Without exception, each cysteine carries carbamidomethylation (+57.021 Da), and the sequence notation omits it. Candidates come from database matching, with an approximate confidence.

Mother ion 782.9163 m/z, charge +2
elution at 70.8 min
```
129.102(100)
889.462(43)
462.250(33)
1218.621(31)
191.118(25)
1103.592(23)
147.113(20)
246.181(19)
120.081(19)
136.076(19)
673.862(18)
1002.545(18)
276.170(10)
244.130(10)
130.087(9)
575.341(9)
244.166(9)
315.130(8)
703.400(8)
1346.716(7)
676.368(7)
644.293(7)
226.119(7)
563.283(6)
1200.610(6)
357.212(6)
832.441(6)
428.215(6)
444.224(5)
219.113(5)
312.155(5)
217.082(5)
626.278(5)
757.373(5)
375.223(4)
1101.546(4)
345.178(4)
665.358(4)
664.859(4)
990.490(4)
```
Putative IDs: {"AFKDTLGEQISEVK": 0.99}
Modifications: none | Molecular formula: C69H113N17O24 | Monoisotopic mass: 1563.8144 Da | Precursor error: +2.3 ppm | Share of listed intensity explained: 79% | Cleavages seen: 10 of 13 | Protein: Chaperone protein HtpG (htpG, A0AAI8MM16) | Taxon: Helicobacter cinaedi
Peak annotations: 129.10 is y1-18, 889.46 is y8, 1218.62 is y11, 191.12 is a2, 147.11 is y1, 246.18 is y2, 120.08 is imm(F), 673.86 is y12^2, 1002.55 is y9, 276.17 is FK internal, 244.13 is KD internal, 130.09 is y1-17, 575.34 is y5, 315.13 is GEQ internal, 703.40 is y6, 1346.72 is y12, 676.37 is b6, 563.28 is b5, 1200.61 is y11-18, 357.21 is y3-18, 832.44 is y7, 428.22 is LGEQ internal, 444.22 is b4-18, 219.11 is b2, 217.08 is DT internal, 375.22 is y3, 345.18 is KDT internal, 665.36 is y12-18^2 isotope, 664.86 is y12-18^2, 990.49 is b9

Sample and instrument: The sample was taken from Helicobacter cinaedi CCUG 18818 = ATCC BAA-847. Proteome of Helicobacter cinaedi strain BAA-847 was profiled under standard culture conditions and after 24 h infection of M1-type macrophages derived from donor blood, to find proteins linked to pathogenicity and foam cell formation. The peptides come from proteins digested with trypsin. Instrument | Q Exactive HF.